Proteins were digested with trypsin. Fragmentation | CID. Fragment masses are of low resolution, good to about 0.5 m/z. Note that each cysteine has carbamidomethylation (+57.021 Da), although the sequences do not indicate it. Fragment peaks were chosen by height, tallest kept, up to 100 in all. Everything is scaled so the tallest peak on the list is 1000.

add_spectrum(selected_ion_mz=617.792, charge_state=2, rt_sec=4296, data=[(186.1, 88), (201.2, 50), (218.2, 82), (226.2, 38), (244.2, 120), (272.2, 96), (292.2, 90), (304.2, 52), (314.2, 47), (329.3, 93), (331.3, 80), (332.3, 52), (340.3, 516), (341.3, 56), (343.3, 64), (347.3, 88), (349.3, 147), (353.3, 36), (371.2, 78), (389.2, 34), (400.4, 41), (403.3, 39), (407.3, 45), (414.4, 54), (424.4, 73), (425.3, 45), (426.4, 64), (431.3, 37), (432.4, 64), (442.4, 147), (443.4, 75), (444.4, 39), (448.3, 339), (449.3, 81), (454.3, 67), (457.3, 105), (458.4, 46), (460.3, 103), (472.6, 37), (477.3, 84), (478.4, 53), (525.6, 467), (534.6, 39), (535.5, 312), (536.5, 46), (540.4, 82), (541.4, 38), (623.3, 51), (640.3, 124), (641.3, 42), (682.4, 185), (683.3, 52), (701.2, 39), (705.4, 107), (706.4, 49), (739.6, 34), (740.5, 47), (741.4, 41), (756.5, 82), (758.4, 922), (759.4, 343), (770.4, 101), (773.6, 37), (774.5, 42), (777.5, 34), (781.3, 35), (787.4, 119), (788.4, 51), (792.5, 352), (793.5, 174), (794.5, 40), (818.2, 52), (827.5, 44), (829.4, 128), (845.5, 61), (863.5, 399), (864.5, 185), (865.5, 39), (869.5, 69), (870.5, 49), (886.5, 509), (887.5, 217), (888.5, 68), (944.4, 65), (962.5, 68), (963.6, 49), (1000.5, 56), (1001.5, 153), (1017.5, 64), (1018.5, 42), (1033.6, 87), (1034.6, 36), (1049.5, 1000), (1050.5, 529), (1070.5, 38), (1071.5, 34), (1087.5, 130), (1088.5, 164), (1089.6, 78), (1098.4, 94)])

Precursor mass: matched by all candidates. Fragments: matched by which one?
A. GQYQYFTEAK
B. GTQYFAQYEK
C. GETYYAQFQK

GQYQYFTEAK, candidate A. Looking at matched b and y ions, we get 16 for A, 1 for B and 1 for C.

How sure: confident, 99%
Peak annotations: y8+ 1049.5 | y6+ 758.4 | y8+ isotope 1050.5 | y7+ 886.5 | y8++ 525.6 | y6+ isotope 759.4 | y4+ 448.3 | y7+ isotope 887.5 | b9+ 1088.5 | b3+ 349.3 | b5+ 640.3 | b6+ 787.4 | b4-NH3+ 460.3 | b6-NH3+ 770.4 | y3-H2O+ 329.3 | b2+ 186.1 | y3+ 347.3 | b4+ 477.3 | y2+ 218.2 | y4+ isotope 449.3 | b9+ isotope 1089.6 | y7-NH3+ 869.5 | b8+ 1017.5 | b8-NH3+ 1000.5 | b5-NH3+ 623.3 | b6+ isotope 788.4 | y2-NH3+ 201.2 | y6-H2O+ 740.5 | b8+ isotope 1018.5 | b5+ isotope 641.3 | b9-H2O+ 1070.5 | y4-NH3+ 431.3